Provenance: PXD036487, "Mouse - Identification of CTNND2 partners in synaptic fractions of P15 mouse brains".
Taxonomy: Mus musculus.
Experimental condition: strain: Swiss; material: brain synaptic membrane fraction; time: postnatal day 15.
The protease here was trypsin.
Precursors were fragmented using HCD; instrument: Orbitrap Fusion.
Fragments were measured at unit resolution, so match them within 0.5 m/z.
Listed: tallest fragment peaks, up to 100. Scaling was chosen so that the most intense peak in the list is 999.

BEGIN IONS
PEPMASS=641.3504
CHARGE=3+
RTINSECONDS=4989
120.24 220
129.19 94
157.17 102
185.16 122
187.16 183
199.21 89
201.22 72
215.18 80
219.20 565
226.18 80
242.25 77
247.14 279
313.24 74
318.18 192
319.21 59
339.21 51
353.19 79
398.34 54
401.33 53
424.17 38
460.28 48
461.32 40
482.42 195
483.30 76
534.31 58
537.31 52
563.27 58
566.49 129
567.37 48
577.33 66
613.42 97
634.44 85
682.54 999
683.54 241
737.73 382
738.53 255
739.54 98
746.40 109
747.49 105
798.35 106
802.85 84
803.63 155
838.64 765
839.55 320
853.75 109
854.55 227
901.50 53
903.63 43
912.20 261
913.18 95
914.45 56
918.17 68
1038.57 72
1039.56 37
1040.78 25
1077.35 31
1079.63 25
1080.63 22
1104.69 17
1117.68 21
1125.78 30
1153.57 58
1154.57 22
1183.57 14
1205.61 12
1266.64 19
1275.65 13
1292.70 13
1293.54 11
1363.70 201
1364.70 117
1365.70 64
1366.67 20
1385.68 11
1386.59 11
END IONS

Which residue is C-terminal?
It is arginine (R).

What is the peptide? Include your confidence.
{"VFALQPLDHEELELLR": 0.99}

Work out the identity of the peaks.
- imm(F), 120.24
- y1-H2O, 157.17
- y3^2, 201.22
- a2, 219.20
- b2, 247.14
- b3, 318.18
- y3, 401.33
- y9^2, 577.33
- y11^2, 682.54
- y12-H2O^2 or y12-NH3^2, 737.73
- y12^2, 746.40
- y13^2, 802.85
- y14^2, 838.64
- y7, 901.50
- y15^2, 912.20
- y8, 1038.57
- y8 iso1, 1039.56
- y9, 1153.57
- y9 iso1, 1154.57
- y10, 1266.64
- y11, 1363.70
- y11 iso1, 1364.70

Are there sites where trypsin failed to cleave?
No missed cleavages.

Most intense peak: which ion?
The ion y11^2 accounts for m/z 682.54: the last 11 residues (PLDHEELELLR), charge 2+.

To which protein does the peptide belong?
Protocadherin alpha-4 (Pcdha4, O88689), residues 517 to 532.